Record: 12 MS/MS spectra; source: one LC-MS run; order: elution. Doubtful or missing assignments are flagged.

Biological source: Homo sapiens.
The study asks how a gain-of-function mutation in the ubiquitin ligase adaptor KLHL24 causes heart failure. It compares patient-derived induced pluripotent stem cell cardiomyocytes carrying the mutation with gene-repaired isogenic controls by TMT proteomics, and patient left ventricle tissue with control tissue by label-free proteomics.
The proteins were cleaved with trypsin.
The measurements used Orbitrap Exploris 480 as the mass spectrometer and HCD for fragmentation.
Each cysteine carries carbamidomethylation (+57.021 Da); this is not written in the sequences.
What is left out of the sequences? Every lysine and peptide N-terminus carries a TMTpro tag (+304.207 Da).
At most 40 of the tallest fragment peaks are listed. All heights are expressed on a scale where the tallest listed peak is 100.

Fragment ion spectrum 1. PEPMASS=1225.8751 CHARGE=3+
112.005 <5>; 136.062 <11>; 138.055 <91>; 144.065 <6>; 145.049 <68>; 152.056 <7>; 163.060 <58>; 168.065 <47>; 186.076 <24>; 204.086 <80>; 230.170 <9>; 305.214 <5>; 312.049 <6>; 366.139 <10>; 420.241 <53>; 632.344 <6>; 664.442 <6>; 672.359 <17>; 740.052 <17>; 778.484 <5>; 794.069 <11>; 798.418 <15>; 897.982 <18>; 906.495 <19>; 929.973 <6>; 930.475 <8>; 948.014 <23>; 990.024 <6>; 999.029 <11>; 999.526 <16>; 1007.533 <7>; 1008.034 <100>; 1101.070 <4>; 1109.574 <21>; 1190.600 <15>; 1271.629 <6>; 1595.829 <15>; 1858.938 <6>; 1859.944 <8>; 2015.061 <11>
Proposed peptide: no reliable match

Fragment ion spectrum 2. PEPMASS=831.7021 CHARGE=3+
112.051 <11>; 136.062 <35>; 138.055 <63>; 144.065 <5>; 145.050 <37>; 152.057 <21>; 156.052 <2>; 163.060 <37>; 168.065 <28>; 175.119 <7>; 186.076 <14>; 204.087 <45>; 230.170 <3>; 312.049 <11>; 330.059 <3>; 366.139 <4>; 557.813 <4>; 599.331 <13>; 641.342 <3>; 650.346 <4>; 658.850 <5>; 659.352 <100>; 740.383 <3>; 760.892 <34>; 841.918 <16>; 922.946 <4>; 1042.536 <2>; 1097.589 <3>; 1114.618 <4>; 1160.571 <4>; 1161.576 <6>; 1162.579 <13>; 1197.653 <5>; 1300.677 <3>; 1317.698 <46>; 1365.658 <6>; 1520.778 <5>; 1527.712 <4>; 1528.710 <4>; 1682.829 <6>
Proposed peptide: GTN(+1378.48)YTVR
Certainty: 90%
Annotated peaks: HexNAc fragment oxonium at 138.055, HexNAc fragment oxonium at 144.065, HexNAc-2H2O oxonium at 168.065, y1 at 175.119, HexNAc-H2O oxonium at 186.076, HexNAc oxonium at 204.087, HexHexNAc oxonium at 366.139, Y0(2+) at 557.813, Y1(2+) at 659.352, b4 at 740.383, Y2(2+) at 760.892, Y3(2+) at 841.918, Y4(2+) at 922.946, Y0 at 1114.618, Y1 at 1317.698, Y2 at 1520.778, Y3 at 1682.829

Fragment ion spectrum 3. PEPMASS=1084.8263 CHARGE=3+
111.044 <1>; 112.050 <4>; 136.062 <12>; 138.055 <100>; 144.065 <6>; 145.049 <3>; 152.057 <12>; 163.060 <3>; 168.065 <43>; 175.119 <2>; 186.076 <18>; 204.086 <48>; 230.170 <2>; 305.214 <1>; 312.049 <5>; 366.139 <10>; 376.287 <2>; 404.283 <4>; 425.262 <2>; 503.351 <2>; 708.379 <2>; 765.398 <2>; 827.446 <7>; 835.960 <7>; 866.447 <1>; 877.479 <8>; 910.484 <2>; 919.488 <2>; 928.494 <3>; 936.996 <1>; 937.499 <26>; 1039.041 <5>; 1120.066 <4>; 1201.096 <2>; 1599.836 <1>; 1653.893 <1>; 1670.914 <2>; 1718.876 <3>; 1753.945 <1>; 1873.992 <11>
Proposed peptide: VVN(+1581.56)STTGPGEHLR
Certainty: 90%
Annotated peaks: HexNAc fragment oxonium at 138.055, HexNAc fragment oxonium at 144.065, HexNAc-2H2O oxonium at 168.065, y1 at 175.119, HexNAc-H2O oxonium at 186.076, HexNAc oxonium at 204.086, whole tag at 305.214, HexHexNAc oxonium at 366.139, a1 at 376.287, b1 at 404.283, y3 at 425.262, b2 at 503.351, y6 at 708.379, y7 at 765.398, Y0(2+) at 835.960, y8 at 866.447, Y1(2+) at 937.499, Y2(2+) at 1039.041, Y3(2+) at 1120.066, Y4(2+) at 1201.096, Y0 at 1670.914, Y1 at 1873.992

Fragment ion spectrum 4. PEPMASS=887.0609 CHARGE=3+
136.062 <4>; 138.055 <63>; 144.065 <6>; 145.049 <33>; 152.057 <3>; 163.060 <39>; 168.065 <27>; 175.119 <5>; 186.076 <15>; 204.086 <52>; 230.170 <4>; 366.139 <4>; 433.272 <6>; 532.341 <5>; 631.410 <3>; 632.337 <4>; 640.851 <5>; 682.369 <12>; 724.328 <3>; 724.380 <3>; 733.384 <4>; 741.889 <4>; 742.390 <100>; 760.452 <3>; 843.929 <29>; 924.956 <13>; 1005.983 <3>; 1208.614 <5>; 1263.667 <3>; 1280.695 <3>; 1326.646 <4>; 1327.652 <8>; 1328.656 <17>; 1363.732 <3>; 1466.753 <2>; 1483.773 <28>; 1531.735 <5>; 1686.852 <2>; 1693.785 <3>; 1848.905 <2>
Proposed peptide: QVVEN(+1378.48)MTR
Certainty: 90%
Annotated peaks: HexNAc fragment oxonium at 138.055, HexNAc fragment oxonium at 144.065, HexNAc-2H2O oxonium at 168.065, y1 at 175.119, HexNAc-H2O oxonium at 186.076, HexNAc oxonium at 204.086, HexHexNAc oxonium at 366.139, b1 at 433.272, b2 at 532.341, b3 at 631.410, Y0(2+) at 640.851, Y1(2+) at 742.390, b4 at 760.452, Y2(2+) at 843.929, Y3(2+) at 924.956, Y4(2+) at 1005.983, Y0 at 1280.695, Y1 at 1483.773, Y2 at 1686.852, Y3 at 1848.905

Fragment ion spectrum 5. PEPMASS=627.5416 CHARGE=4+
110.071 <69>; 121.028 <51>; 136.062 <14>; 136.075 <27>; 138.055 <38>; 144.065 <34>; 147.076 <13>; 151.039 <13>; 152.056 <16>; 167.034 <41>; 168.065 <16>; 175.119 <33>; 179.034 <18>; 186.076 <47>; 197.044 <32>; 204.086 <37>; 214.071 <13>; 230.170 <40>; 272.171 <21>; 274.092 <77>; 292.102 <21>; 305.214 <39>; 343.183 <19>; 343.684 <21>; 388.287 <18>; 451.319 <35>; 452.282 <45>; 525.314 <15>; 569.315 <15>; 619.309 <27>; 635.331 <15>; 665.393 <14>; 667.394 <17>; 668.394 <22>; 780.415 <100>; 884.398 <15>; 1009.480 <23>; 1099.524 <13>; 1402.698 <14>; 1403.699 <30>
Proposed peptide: FVGGAENT(+947.32)AHPR
Certainty: 90%
Annotated peaks: Imm-H at 110.071, HexNAc fragment oxonium at 138.055, HexNAc fragment oxonium at 144.065, HexNAc-2H2O oxonium at 168.065, y1 at 175.119, HexNAc-H2O oxonium at 186.076, HexNAc oxonium at 204.086, y2 at 272.171, NeuAc-H2O oxonium at 274.092, NeuAc oxonium at 292.102, whole tag at 305.214, b1 at 452.282, b4 at 665.393, Y0(2+) at 780.415, y10 at 1009.480

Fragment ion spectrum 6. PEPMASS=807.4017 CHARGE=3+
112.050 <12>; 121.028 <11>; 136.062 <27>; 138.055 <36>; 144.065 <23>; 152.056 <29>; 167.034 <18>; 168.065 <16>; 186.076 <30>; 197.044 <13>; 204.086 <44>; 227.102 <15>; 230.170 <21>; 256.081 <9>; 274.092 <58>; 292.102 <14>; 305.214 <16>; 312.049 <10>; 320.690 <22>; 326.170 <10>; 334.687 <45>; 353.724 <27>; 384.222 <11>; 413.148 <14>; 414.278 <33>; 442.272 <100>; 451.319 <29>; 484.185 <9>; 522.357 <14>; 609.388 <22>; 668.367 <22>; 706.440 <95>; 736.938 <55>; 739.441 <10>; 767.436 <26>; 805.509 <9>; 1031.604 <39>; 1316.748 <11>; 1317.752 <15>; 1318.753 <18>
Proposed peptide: HPEVPS(+947.32)AK
Certainty: 90%
Annotated peaks: HexNAc fragment oxonium at 138.055, HexNAc fragment oxonium at 144.065, HexNAc-2H2O oxonium at 168.065, HexNAc-H2O oxonium at 186.076, HexNAc oxonium at 204.086, PE internal at 227.102, NeuAc-H2O oxonium at 274.092, NeuAc oxonium at 292.102, whole tag at 305.214, PEV internal at 326.170, b3(2+) at 334.687, y4(2+) at 353.724, b4(2+) at 384.222, a1 at 414.278, b1 at 442.272, y1 at 451.319, y2 at 522.357, y3 at 609.388, b3 at 668.367, y4 at 706.440, Y0(2+) at 736.938, a4 at 739.441, b4 at 767.436, y5 at 805.509, y7 at 1031.604

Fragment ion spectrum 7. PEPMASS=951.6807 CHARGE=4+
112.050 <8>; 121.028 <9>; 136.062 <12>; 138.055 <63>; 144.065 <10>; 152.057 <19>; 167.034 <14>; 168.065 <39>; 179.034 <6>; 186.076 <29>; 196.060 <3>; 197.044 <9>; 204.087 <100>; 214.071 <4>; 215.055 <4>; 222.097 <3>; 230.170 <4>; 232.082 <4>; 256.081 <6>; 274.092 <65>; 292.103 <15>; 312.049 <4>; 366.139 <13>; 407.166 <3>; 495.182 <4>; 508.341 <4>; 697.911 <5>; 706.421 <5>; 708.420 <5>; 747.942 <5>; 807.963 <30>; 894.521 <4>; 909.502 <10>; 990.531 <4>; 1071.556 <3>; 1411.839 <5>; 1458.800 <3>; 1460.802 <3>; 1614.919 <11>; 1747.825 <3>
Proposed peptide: N(+2391.86)VSVAEGK
Certainty: 90%
Annotated peaks: HexNAc fragment oxonium at 138.055, HexNAc fragment oxonium at 144.065, HexNAc-2H2O oxonium at 168.065, HexNAc-H2O oxonium at 186.076, HexNAc oxonium at 204.087, NeuAc-H2O oxonium at 274.092, NeuAc oxonium at 292.103, HexHexNAc oxonium at 366.139, y2 at 508.341, Y0(2+) at 706.421, y4 at 708.420, Y1(2+) at 807.963, y6 at 894.521, Y2(2+) at 909.502, Y3(2+) at 990.531, Y4(2+) at 1071.556, Y0 at 1411.839, Y1 at 1614.919

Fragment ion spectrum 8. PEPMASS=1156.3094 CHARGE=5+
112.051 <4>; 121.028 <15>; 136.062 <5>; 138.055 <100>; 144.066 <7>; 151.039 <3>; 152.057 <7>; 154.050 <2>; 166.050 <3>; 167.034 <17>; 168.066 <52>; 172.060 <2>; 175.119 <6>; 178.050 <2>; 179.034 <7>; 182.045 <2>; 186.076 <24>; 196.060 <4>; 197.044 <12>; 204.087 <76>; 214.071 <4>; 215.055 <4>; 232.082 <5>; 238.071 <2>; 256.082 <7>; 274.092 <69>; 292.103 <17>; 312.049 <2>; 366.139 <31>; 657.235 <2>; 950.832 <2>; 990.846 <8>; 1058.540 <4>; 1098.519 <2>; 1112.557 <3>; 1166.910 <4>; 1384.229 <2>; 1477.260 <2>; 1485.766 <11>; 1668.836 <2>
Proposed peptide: no reliable match

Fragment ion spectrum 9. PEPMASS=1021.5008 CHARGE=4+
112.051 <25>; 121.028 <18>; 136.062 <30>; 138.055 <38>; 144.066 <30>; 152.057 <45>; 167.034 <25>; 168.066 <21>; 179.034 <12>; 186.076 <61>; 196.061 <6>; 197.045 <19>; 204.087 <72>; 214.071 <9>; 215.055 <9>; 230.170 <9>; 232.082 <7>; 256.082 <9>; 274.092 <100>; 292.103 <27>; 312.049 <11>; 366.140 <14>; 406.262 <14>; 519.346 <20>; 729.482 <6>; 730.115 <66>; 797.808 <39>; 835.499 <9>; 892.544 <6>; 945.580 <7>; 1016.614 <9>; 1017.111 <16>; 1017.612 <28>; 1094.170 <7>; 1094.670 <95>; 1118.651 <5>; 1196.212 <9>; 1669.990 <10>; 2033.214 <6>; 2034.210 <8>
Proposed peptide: unassigned

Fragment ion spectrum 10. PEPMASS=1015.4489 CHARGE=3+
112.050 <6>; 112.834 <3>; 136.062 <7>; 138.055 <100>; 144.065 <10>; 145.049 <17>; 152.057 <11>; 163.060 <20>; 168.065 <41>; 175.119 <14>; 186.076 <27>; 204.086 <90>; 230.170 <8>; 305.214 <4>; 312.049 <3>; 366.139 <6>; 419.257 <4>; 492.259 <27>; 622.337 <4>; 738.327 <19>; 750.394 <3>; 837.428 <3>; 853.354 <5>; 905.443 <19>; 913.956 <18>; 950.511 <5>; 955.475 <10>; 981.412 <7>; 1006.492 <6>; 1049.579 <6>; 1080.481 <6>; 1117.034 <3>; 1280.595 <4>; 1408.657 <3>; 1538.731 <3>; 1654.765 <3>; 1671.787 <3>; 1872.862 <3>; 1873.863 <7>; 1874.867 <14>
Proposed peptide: N(+1216.42)QSLVQDMDSMVR via the M+1 peak
Certainty: 90%
Annotated peaks: HexNAc fragment oxonium at 138.055, HexNAc fragment oxonium at 144.065, HexNAc-2H2O oxonium at 168.065, y1 at 175.119, HexNAc-H2O oxonium at 186.076, HexNAc oxonium at 204.086, whole tag at 305.214, HexHexNAc oxonium at 366.139, b1 at 419.257, y4 at 492.259, y6 at 738.327, y7 at 853.354, Y0(2+) at 913.956, y8 at 981.412, y9 at 1080.481, Y2(2+) at 1117.034, y11 at 1280.595, y12 at 1408.657

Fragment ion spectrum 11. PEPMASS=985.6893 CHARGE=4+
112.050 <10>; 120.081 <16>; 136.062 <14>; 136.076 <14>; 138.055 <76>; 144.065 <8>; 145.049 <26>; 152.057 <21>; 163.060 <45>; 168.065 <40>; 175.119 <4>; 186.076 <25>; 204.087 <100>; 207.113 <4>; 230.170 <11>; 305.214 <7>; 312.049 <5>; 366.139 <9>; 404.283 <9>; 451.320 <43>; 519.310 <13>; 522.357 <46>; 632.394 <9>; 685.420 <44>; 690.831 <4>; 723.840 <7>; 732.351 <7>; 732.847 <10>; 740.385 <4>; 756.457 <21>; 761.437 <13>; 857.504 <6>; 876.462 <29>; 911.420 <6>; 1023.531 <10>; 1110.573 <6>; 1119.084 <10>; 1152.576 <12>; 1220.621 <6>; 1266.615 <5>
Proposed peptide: VDLEDFEN(+1702.58)NTAYAK
Certainty: 90%
Annotated peaks: Imm-F at 120.081, Imm-Y at 136.076, HexNAc fragment oxonium at 138.055, HexNAc fragment oxonium at 144.065, HexNAc-2H2O oxonium at 168.065, HexNAc-H2O oxonium at 186.076, HexNAc oxonium at 204.087, whole tag at 305.214, HexHexNAc oxonium at 366.139, b1 at 404.283, y1 at 451.320, b2 at 519.310, y2 at 522.357, b3 at 632.394, y3 at 685.420, y4 at 756.457, b4 at 761.437, y5 at 857.504, b5 at 876.462, b6 at 1023.531, Y0(2+) at 1119.084, b7 at 1152.576, Y1(2+) at 1220.621, b8 at 1266.615

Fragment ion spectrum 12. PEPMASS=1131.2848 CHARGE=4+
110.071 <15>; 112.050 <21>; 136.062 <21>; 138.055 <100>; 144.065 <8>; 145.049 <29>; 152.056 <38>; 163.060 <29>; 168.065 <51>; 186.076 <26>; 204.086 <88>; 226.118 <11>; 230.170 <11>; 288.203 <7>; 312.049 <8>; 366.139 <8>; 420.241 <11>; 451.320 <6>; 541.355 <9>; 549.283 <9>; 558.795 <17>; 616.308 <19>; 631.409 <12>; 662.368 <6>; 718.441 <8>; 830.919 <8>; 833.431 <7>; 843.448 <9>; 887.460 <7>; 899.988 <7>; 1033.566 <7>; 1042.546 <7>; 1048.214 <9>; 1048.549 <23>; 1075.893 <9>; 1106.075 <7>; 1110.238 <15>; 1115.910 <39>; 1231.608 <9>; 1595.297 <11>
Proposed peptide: DEIGN(+1378.48)VSTSHLLILDDSVEMEIRPR via the M+1 peak
Certainty: 90%
Annotated peaks: Imm-H at 110.071, HexNAc fragment oxonium at 138.055, HexNAc fragment oxonium at 144.065, HexNAc-2H2O oxonium at 168.065, HexNAc-H2O oxonium at 186.076, HexNAc oxonium at 204.086, HexHexNAc oxonium at 366.139, b1 at 420.241, y4 at 541.355, b2 at 549.283, y9(2+) at 558.795, y10(2+) at 616.308, b3 at 662.368, b5 at 833.431, y14(2+) at 843.448, y15(2+) at 899.988, Y0(3+) at 1048.214, b17-H2O(2+) at 1048.549, y19(2+) at 1106.075, Y1(3+) at 1115.910, y10 at 1231.608